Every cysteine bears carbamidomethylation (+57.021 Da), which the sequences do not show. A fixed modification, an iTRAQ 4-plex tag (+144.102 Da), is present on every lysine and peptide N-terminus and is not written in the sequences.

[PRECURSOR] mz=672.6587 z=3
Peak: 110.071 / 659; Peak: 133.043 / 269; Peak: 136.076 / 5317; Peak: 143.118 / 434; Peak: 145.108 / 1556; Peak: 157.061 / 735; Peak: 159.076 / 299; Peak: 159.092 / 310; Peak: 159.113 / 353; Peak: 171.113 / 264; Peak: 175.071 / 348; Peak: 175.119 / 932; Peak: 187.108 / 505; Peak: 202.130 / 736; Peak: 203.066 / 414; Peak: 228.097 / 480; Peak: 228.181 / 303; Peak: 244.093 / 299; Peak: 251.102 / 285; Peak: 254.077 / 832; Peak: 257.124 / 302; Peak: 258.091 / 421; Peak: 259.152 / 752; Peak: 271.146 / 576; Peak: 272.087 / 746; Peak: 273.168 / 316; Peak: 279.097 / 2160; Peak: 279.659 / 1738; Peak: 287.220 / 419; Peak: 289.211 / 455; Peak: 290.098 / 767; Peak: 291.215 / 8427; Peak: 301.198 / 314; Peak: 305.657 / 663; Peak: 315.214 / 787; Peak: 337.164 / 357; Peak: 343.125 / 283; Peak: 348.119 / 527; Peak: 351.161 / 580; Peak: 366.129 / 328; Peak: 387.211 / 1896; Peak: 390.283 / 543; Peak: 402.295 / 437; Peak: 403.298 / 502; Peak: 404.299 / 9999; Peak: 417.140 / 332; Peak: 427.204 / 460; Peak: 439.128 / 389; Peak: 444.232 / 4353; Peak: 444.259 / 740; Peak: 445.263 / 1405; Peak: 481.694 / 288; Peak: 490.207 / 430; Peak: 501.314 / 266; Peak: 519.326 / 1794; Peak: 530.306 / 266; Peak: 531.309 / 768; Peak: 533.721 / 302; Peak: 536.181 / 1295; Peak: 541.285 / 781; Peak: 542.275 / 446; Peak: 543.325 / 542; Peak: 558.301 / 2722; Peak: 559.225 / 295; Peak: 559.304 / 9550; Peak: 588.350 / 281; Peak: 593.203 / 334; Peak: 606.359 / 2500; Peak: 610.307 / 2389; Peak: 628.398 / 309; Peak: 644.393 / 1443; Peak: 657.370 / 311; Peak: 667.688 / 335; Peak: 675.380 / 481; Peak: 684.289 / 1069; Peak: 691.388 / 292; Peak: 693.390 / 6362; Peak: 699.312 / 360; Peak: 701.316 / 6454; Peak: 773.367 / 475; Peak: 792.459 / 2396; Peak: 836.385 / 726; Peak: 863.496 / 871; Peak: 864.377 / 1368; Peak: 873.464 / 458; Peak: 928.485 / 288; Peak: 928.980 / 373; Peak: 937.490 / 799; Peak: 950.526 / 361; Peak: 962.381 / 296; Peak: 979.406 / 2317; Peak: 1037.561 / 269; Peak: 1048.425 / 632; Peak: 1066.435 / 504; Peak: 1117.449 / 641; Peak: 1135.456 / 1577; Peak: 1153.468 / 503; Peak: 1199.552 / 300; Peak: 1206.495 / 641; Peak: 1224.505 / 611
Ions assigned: y1 (291.215); y2 (404.299); y3 (519.326); y4 (606.359); y5 (693.390); y6 (792.459); y7 (863.496); y8 (950.526); y9 (1037.561); b1 (259.152); b2 (387.211); b3 (444.232); b4 (541.285); b5 (701.316); b6 (864.377); b7 (979.406); b8 (1066.435); b9 (1153.468); b10 (1224.505); y3-H2O (501.314); y4-H2O (588.350); y5-H2O (675.380); b3-NH3 (427.204); b5-NH3 (684.289); b7-NH3 (962.381); b8-H2O (1048.425); b9-H2O (1135.456); b10-H2O (1206.495); a6 (836.385); internal AV-CO (143.118); internal SS-H2O (157.061); internal SA (159.076); internal VS-CO (159.113); internal AV (171.113); internal SS (175.071); internal VS (187.108); internal DS (203.066); internal YD-CO (251.102); internal PC (258.091); internal DSS-H2O (272.087); internal YD (279.097); internal DSS (290.098); internal YDS-H2O (348.119); internal YDS (366.129); internal CYD (439.128); internal PCYD (536.181); imm. C(cam) (133.043); imm. Y (136.076); intact tag (145.108)
Peptide matches:
- NQGPCYDSSAVSSDIK, 99%
PTMs: only the fixed ones
Formula: C78[13C]6H134N22[15N]2O31S
Error: +1.6 ppm
Share of listed intensity explained: 66%
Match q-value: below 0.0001

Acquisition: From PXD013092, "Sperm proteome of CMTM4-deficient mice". Source species: Mus musculus. Experimental condition: material: sperm; itraq mix: Cmtm4 knockout and wild type. Enzyme used for proteolysis: trypsin. Source instrument: Q Exactive.